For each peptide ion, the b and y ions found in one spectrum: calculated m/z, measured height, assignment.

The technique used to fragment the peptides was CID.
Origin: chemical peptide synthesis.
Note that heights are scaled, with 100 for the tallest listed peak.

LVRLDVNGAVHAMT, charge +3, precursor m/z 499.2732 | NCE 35
185.134 = 3 b3^2
213.160 = 2 b2
299.190 = 2 b5^2
315.157 = 2 y6^2
343.668 = 3 y7^2
348.724 = 3 b6^2
369.261 = 4 b3
400.690 = 11 y8^2
405.745 = 14 b7^2
434.256 = 9 b8^2
450.224 = 4 y9^2
459.202 = 13 y4
469.775 = 10 b9^2
482.345 = 22 b4
519.309 = 2 b10^2
558.270 = 15 y5
587.838 = 3 b11^2
597.372 = 5 b5
623.357 = 17 b12^2
629.308 = 5 y6
642.330 = 10 y12^2
686.329 = 12 y7
688.877 = 100 b13^2
691.864 = 2 y13^2
696.440 = 11 b6
800.372 = 3 y8
810.483 = 2 b7
867.505 = 2 b8

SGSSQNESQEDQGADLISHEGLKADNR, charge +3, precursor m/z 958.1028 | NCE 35
289.162 = 12 y2
404.189 = 2 y3
447.183 = 2 b5
451.738 = 1 y8^2
475.226 = 5 y4
520.268 = 4 y9^2
561.226 = 2 b6
563.784 = 13 y10^2
603.321 = 6 y5
620.326 = 7 y11^2
676.868 = 19 y12^2
690.269 = 7 b7
716.405 = 3 y6
734.381 = 12 y13^2
769.900 = 3 y14^2
773.426 = 14 y7
777.301 = 3 b8
798.410 = 22 y15^2
862.440 = 31 y16^2
902.469 = 9 y8
905.360 = 5 b9
919.953 = 32 y17^2
984.474 = 32 y18^2
985.920 = 7 b19^2
1034.402 = 4 b10
1039.528 = 13 y9
1048.504 = 16 y19^2
1050.441 = 4 b20^2
1092.020 = 100 y20^2
1126.560 = 8 y10
1135.494 = 3 b22^2
1149.429 = 17 b11
1156.541 = 29 y21^2
1199.541 = 4 b23^2
1213.563 = 64 y22^2
1235.060 = 2 b24^2
1239.644 = 2 y11
1277.488 = 4 b12
1292.573 = 65 b25^2
1321.108 = 2 y24^2
1334.509 = 1 b13
1349.595 = 2 b26^2
1352.728 = 4 y12
1364.624 = 2 y25^2
1405.546 = 2 b14
1520.573 = 5 b15
1746.741 = 2 b17

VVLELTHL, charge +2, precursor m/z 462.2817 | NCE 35
199.144 = 34 b2
269.161 = 5 y2
312.228 = 6 b3
363.213 = 15 y6^2
370.208 = 7 y3
396.734 = 7 b7^2
441.271 = 6 b4
483.293 = 10 y4
554.355 = 4 b5
612.335 = 18 y5
655.403 = 3 b6
725.419 = 100 y6
792.461 = 4 b7
824.488 = 2 y7

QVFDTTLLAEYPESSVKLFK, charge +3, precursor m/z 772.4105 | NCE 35
228.134 = 2 b2
294.181 = 3 y2
404.750 = 2 y7^2
407.265 = 3 y3
517.798 = 37 y9^2
535.360 = 3 y4
591.277 = 4 b5
599.329 = 33 y10^2
634.429 = 4 y5
663.851 = 21 y11^2
692.325 = 4 b6
699.369 = 49 y12^2
721.461 = 4 y6
755.911 = 48 y13^2
808.493 = 5 y7
812.453 = 27 y14^2
862.977 = 47 y15^2
913.501 = 58 y16^2
918.493 = 1 b8
937.535 = 4 y8
954.983 = 2 b17^2
971.014 = 49 y17^2
989.530 = 2 b9
1011.525 = 1 b18^2
1034.588 = 44 y9
1044.549 = 100 y18^2
1085.059 = 2 b19^2
1094.083 = 2 y19^2
1118.573 = 1 b10
1197.651 = 6 y10
1326.694 = 4 y11
1397.731 = 3 y12

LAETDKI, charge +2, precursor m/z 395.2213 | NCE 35
132.102 = 4 y1
185.128 = 43 b2
260.197 = 3 y2
303.161 = 2 y5^2
314.171 = 8 b3
329.674 = 3 b6^2
338.679 = 6 y6^2
375.224 = 6 y3
415.219 = 2 b4
476.271 = 21 y4
530.246 = 3 b5
605.314 = 100 y5
658.341 = 13 b6
676.351 = 21 y6

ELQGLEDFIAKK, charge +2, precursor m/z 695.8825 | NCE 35
243.134 = 7 b2
275.208 = 7 y2
346.245 = 19 y3
371.193 = 5 b3
425.737 = 5 y7^2
428.214 = 9 b4
459.329 = 14 y4
482.279 = 5 y8^2
510.790 = 7 y9^2
541.298 = 12 b5
574.819 = 67 y10^2
606.397 = 77 y5
622.830 = 7 b11^2
631.361 = 49 y11^2
670.341 = 9 b6
721.424 = 35 y6
785.368 = 21 b7
850.467 = 67 y7
932.436 = 7 b8
963.551 = 26 y8
1020.572 = 100 y9
1045.520 = 12 b9
1116.557 = 16 b10
1148.631 = 30 y10
1244.652 = 16 b11
1261.715 = 5 y11

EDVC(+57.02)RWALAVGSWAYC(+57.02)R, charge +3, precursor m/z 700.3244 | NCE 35
245.077 = 2 b2
249.610 = 2 y3^2
285.129 = 1 y4^2
330.642 = 1 b5^2
335.150 = 16 y2
344.145 = 4 b3
378.168 = 4 y5^2
421.684 = 4 y6^2
423.682 = 2 b6^2
450.195 = 6 y7^2
459.200 = 8 b7^2
498.213 = 84 y3
499.729 = 33 y8^2
504.176 = 2 b4
515.742 = 14 b8^2
535.248 = 6 y9^2
551.261 = 100 b9^2
569.250 = 87 y4
591.790 = 8 y10^2
600.795 = 63 b10^2
627.308 = 6 y11^2
629.306 = 44 b11^2
660.277 = 9 b5
672.822 = 71 b12^2
720.348 = 6 y12^2
755.329 = 45 y5
765.862 = 19 b13^2
798.399 = 5 y13^2
801.380 = 89 b14^2
842.361 = 39 y6
846.356 = 4 b6
878.414 = 5 y14^2
882.912 = 27 b15^2
899.383 = 92 y7
917.393 = 9 b7
927.948 = 4 y15^2
962.927 = 9 b16^2
985.462 = 5 y16^2
998.451 = 15 y8
1030.477 = 16 b8
1069.488 = 9 y9
1101.515 = 18 b9
1182.572 = 5 y10
1200.583 = 10 b10
1253.609 = 2 y11
1257.604 = 2 b11
1344.636 = 2 b12

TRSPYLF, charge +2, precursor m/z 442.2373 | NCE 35
166.086 = 46 y1
258.156 = 4 b2
279.170 = 16 y2
345.188 = 7 b3
359.698 = 28 b6^2
539.286 = 2 y4
605.304 = 21 b5
626.318 = 4 y5
718.388 = 100 b6